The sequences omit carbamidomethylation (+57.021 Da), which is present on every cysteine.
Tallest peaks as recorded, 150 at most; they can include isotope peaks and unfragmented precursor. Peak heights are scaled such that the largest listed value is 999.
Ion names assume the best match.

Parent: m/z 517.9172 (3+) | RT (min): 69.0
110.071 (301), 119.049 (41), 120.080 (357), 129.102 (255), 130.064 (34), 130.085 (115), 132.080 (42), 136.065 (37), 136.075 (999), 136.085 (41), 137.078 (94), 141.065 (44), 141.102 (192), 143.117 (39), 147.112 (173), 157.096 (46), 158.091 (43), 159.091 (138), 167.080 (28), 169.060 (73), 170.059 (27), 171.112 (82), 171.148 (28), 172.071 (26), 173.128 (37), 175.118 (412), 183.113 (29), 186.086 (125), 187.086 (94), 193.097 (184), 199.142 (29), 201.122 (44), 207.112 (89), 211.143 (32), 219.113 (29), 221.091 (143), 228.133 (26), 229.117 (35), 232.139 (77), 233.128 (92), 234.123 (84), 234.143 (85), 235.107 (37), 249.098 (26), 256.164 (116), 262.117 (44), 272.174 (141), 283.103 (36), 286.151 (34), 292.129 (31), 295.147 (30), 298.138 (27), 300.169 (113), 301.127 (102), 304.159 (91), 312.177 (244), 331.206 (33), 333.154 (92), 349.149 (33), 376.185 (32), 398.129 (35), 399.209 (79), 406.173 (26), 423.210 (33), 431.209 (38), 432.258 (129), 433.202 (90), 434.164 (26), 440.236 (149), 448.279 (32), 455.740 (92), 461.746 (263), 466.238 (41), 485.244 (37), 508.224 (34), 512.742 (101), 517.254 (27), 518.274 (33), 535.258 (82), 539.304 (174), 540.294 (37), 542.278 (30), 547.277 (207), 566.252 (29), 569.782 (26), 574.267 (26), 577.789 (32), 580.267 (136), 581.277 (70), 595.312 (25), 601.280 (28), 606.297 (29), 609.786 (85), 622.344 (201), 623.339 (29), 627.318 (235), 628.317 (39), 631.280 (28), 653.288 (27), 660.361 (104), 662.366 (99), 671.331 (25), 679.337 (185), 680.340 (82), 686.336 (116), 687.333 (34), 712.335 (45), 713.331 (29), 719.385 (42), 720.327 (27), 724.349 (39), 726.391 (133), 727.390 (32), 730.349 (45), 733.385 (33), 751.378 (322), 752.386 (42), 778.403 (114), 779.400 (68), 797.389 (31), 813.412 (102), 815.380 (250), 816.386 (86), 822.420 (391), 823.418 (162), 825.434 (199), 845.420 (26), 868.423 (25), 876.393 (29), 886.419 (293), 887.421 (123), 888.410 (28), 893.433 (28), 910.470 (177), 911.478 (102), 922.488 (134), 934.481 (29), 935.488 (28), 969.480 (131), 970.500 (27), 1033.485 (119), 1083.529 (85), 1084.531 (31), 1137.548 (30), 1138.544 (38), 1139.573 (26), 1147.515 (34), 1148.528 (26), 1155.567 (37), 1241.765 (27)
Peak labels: 175.118 (y1 +R); 312.177 (y2 +H); 440.236 (y3 +Q); 539.304 (y4 +V); 686.336 (y5 +M(ox)); 815.380 (y6 +E); 886.419 (y7 +A); 1033.485 (y8 +F); 574.267 (y9++ +N); 609.786 (y10++ +A); 171.112 (b2 +LG); 158.091 (y1-NH3); 295.147 (y2-NH3); 423.210 (y3-NH3); 622.344 (y5-CH4SO); 751.378 (y6-CH4SO); 822.420 (y7-CH4SO); 969.480 (y8-CH4SO); 1083.529 (y9-CH4SO); 577.789 (y10-CH4SO++); 720.327 (b7-NH3); 143.117 (a2); 292.129 (internal GYA); 333.154 (internal ANF); 349.149 (internal YAN); 406.173 (internal GYAN); 110.071 (H immonium); 120.080 (F immonium); 136.075 (Y immonium); 137.078 (Y immonium isotope); 687.333 (y5 isotope); 752.386 (y6-CH4SO isotope); 816.386 (y6 isotope); 823.418 (y7-CH4SO isotope); 887.421 (y7 isotope); 1084.531 (y9-CH4SO isotope)
Peptide: LGYANFAEM(ox)VQHR - 99%
PTMs: oxidation on M9 | Calculated monoisotopic mass: 1550.7300 Da | Precursor error: -0.1 ppm | Share of listed intensity explained: 42% | Bonds covered: 11 of 12 | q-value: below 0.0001 | Organism: Mytilus edulis | Precursor neutral mass: 1550.730 Da | Order not shown by the fragments: L1-G2

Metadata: The sample is from Mytilus edulis. The sample: material: digestive gland mitochondria; extract: phosphoprotein enrichment; treatment: normoxic control. Proteolysis was carried out with trypsin. The instrument in this experiment was Q Exactive.